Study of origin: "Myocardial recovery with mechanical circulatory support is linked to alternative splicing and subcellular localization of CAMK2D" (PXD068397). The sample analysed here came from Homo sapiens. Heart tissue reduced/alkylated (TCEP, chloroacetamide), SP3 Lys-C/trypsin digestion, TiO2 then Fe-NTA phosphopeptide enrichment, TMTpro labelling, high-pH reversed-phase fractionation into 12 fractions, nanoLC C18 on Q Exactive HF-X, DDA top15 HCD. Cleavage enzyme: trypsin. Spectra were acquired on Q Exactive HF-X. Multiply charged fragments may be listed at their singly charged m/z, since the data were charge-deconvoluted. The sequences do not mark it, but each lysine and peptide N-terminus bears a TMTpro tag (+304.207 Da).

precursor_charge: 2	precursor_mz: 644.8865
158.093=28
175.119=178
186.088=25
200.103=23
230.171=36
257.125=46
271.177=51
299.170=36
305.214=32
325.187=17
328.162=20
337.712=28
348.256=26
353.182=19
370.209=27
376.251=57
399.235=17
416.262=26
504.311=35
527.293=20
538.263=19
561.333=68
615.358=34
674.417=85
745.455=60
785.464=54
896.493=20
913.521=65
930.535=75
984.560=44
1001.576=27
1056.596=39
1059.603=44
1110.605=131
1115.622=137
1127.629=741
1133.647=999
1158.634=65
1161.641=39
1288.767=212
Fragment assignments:
175.119: y1 +R
416.262: y4 +GAI
615.358: y6 +AQ
785.464: y8 +GI
913.521: y9 +Q
376.251: b1 +A
504.311: b2 +Q
561.333: b3 +G
674.417: b4 +I
745.455: b5 +A
930.535: b7 +QG
1001.576: b8 +A
158.093: y1-NH3
271.177: y2-NH3
399.235: y4-NH3
527.293: y5-NH3
896.493: y9-NH3
348.256: a1
1288.767: parent
257.125: internal AQG
299.170: internal QGI
328.162: internal AQGA
370.209: internal QGIA
305.214: intact tag
Putative peptide: AQGIAQGAIR
Posterior probability: 0.99
Formula: C49[13C]7H98N16[15N]2O16 | Share of listed intensity explained: 35% | Source protein: Laminin subunit beta-2 (LAMB2, P55268) | Species: Homo sapiens | Neutral mass: 1287.758 Da | Order taken from the database: none